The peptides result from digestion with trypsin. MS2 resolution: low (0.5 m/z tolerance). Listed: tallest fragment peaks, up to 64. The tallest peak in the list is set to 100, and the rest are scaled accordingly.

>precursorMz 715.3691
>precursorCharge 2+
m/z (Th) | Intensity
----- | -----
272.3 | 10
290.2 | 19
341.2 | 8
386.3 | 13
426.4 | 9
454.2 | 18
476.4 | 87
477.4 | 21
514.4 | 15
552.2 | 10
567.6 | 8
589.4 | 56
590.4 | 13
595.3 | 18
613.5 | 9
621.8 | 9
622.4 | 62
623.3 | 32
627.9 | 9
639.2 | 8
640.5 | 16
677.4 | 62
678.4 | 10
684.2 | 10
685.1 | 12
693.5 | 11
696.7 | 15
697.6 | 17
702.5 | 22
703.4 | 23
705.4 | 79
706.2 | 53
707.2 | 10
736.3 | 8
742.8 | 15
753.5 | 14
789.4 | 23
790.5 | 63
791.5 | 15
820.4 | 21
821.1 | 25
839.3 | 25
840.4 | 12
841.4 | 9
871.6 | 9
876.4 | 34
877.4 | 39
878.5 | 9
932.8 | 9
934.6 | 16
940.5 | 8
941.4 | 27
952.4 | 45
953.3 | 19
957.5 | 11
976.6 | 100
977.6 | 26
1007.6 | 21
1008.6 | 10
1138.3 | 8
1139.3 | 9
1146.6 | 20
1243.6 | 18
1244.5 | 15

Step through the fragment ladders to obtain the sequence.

The precursor sits at m/z 715.3691 with charge 2+, so the neutral mass is 1428.724 Da.

y series, reading in from the C-terminus, initial value water plus a proton (19.018):
y2 272.3: +253.3 = a mass that would fit P + R
y3 386.3: +114.0 = N
y4 514.4: +128.1 = K/Q
y5 677.4: +163.0 = Y
y6 790.5: +113.1 = L/I
y7 976.6: +186.1 = W
y9 1146.6: +170.0 = a mass that would fit A + V, or G + L/I
y10 1243.6: +97.0 = P
Interval from the last y ion to the full peptide (MH+): 186.1 = W

b series, reading in from the N-terminus, initial value a proton (1.007):
b ion 341.2: +340.2 = a gap (residues unknown)
b ion 454.2: +113.0 = L/I
b ion 640.5: +186.3 = W
b ion 753.5: +113.0 = L/I

From b 341.2, y 1146.6 and the neutral mass: 57.1 = G

Result: WPGLWLY(K/Q)N[253.3 Da], incomplete where a mass is shown. Any L could be I.

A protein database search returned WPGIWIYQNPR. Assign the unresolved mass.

The gap of 253.3 is PR, calculated 253.154.
Calculated mass 1428.730 Da; observed 1428.724 Da.

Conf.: 90%
Matched peaks: 272.3 -> y2; 341.2 -> b3; 386.3 -> y3; 426.4 -> a4; 454.2 -> b4; 514.4 -> y4; 622.4 -> y10^2+ or b5-18; 640.5 -> b5; 677.4 -> y5; 678.4 -> y5 isotope; 753.5 -> b6; 790.5 -> y6; 791.5 -> y6 isotope; 976.6 -> y7; 977.6 -> y7 isotope; 1146.6 -> y9; 1243.6 -> y10; 1244.5 -> y10 isotope